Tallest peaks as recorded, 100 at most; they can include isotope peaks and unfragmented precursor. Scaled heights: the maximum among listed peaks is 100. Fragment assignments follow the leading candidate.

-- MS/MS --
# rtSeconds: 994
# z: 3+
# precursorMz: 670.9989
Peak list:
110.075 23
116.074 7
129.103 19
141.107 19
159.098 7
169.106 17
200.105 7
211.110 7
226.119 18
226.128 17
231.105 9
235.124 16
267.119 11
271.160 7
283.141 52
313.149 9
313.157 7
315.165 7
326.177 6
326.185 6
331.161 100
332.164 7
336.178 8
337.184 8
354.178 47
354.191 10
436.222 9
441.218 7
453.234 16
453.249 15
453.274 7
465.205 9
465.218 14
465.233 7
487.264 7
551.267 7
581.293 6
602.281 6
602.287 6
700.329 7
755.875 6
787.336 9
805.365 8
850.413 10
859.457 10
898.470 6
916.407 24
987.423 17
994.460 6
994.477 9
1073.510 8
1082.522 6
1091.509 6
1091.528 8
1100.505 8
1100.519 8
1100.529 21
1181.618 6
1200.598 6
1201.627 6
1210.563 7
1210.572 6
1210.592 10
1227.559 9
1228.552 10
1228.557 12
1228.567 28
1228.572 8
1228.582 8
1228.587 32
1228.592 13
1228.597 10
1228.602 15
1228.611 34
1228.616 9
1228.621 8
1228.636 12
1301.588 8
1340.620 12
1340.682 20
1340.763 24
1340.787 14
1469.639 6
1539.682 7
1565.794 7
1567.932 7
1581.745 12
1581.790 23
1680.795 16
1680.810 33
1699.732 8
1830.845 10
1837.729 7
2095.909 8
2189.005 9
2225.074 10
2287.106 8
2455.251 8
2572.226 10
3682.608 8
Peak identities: 331.161 y4+, 235.124 b2+, 336.178 b3+, 602.281 b5+, 916.407 b7+, 987.423 b8+, 1100.529 b9+, 1228.587 b10+, 755.875 b13++, 1581.745 b14+, 1680.810 b15+, 313.149 y4-H2O+, 1082.522 b9-H2O+, 1210.572 b10-H2O+, 1830.845 b17-H2O+, 110.075 a1+, 1200.598 a10+, 226.119 int PAG, 283.141 int QPG, 354.178 int PGQA, 453.249 int PGQAV, 465.205 int PTHE, 332.164 y4+ M+1
Top candidate: HPTHEWQALQPGQAVPAGS
Posterior probability: 0.99
Alternative assignments: -
Modifications: none | Chemical formula: C89H131N27O27 | Calculated mass: 2009.9708 Da | Error: +2.0 ppm | Intensity explained: 38% | Bond coverage: 10 of 18 | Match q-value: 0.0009 | From protein: Nucleotide exchange factor SIL1 (SIL1, Q9H173) | Residues: 71-89 | Species: Homo sapiens | Measured neutral mass: 2009.975 Da | Residues the ladder does not order: H1-P2, H4-E5, W6-Q7, P11-Q13, P16-S19

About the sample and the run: organism=Homo sapiens. The sample: run type: fraction series; strain: IHW09100; material: HLA-homozygous B lymphoblastoid cells; medium: RPMI with 15% fetal bovine serum and sodium pyruvate; extract: HLA-DQ-bound peptides (SPVL3 antibody affinity eluate); fraction: RP-HPLC fraction 19. There was no protease digestion in this experiment. Run on TripleTOF 5600.